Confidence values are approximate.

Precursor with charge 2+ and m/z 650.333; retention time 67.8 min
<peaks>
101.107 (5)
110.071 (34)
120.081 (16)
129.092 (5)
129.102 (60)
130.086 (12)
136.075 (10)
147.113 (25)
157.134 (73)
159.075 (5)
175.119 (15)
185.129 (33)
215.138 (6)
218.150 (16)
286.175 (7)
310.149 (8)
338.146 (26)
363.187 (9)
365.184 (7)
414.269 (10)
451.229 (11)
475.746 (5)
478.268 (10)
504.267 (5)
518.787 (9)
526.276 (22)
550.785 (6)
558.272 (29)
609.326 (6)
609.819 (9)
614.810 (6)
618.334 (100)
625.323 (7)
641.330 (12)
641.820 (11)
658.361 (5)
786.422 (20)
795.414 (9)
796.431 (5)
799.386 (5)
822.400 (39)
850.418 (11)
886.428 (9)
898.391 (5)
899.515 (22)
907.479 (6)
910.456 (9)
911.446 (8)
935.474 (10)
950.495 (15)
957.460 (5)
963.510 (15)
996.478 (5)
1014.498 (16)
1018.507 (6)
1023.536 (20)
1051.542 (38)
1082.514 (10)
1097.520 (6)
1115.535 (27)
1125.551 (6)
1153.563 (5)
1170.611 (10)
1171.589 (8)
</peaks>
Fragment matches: 618.334 precursor-CH4SO++; 157.134 a2; 129.102 y1-H2O; 822.400 b9; 1051.542 y11-CH4SO; 185.129 b2; 558.272 y11++; 1115.535 y11; 147.113 y1; 526.276 y11-CH4SO++; 1014.498 y10; 218.150 y2; 950.495 y10-CH4SO; 641.330 precursor-H2O++; 130.086 y1-NH3; 641.820 precursor-NH3++; 414.269 y4-CH4SO; 1082.514 b11; 478.268 y4; 935.474 b10; 886.428 y8; 365.184 y3; 286.175 b3; 1125.551 a12; 1097.520 y11-H2O; 907.479 a10; 614.810 y12++; 957.460 y9; 799.386 y7; 1153.563 b12; 101.107 imm(K); 996.478 y10-H2O
Leading candidate: AITGASLADIM[Oxidation]AK plus a sodium ion in place of a proton (+21.982 Da), site not determined, probability 0.90
Species: Homo sapiens

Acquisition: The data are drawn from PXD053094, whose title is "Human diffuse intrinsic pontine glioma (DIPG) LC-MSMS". This sample is of Homo sapiens origin. Sample details: material: anti-Flag immunoprecipitate from whole-cell lysate; extract: Flag affinity pull-down, SDS-PAGE gel bands. Proteolysis was carried out with trypsin. Note that the data were acquired on Q Exactive HF with HCD fragmentation.